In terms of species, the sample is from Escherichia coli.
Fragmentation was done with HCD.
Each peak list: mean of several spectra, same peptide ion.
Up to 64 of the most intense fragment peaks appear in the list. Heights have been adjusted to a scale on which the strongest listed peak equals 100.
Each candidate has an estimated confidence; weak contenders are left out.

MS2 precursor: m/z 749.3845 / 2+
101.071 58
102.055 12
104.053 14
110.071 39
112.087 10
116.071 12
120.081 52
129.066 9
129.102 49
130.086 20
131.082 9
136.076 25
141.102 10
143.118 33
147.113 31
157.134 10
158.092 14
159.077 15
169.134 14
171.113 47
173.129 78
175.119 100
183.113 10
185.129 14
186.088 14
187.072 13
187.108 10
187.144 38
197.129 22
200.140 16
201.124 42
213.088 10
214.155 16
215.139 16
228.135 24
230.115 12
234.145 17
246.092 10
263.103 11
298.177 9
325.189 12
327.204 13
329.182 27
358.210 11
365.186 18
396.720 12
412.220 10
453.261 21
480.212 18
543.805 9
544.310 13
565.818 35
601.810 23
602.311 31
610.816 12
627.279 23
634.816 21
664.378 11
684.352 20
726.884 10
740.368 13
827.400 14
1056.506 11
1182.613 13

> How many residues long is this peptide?
The peptide is 13 residues long.

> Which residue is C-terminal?
Lysine (K)

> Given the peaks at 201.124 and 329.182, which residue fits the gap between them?
The step is 128.058; glutamine (Q) has residue mass 128.059 and matches it.

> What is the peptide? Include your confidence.
SLQLTQSIFDMSK
Confidence: confident

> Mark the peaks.
- Q immonium, 101.071
- M immonium, 104.053
- F immonium, 120.081
- y1-H2O, 129.102
- y1-NH3, 130.086
- y1, 147.113
- a2, 173.129
- b2-H2O, 183.113
- b2, 201.124
- y2, 234.145
- b3, 329.182
- y3, 365.186
- y4, 480.212
- y5, 627.279
- y6, 740.368
- y7, 827.400
- y9, 1056.506